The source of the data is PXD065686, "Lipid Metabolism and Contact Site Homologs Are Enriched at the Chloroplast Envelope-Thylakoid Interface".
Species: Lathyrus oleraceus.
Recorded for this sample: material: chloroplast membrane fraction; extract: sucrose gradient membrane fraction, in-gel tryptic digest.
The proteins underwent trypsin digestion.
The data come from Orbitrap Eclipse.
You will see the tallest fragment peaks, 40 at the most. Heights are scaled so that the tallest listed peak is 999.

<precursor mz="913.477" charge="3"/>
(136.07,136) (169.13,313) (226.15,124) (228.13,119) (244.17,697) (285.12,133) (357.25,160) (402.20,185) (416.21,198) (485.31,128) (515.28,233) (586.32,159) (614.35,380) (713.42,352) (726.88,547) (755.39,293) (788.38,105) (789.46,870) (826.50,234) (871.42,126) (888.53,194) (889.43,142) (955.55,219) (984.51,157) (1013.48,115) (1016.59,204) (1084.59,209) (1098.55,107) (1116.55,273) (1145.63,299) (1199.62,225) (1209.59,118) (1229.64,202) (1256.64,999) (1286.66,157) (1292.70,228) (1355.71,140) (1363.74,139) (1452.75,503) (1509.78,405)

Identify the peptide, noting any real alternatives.
VSGSAIASDTINLGPVGDEELVEQLPK (99%)

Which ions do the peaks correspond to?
{"226.15": "y2-H2O", "228.13": "internal-IN", "244.17": "y2", "357.25": "y3", "402.20": "b5", "485.31": "y4", "515.28": "b6", "586.32": "b7", "614.35": "y5", "713.42": "y6", "726.88": "y13 2+", "755.39": "y14 2+", "788.38": "b9", "826.50": "y7", "871.42": "b10-H2O", "889.43": "b10", "955.55": "y8", "984.51": "b11-H2O", "1084.59": "y9", "1098.55": "b12-H2O", "1116.55": "b12", "1199.62": "y10", "1229.64": "b13", "1256.64": "y11", "1286.66": "b14", "1355.71": "y12", "1452.75": "y13", "1509.78": "y14"}
Likely co-fragmented peptide: IGYEAFEQVPYLQIR [z=2] - y6 789.46, y7 888.53, y8 1016.59, y9 1145.63, y10 1292.70, y11 1363.74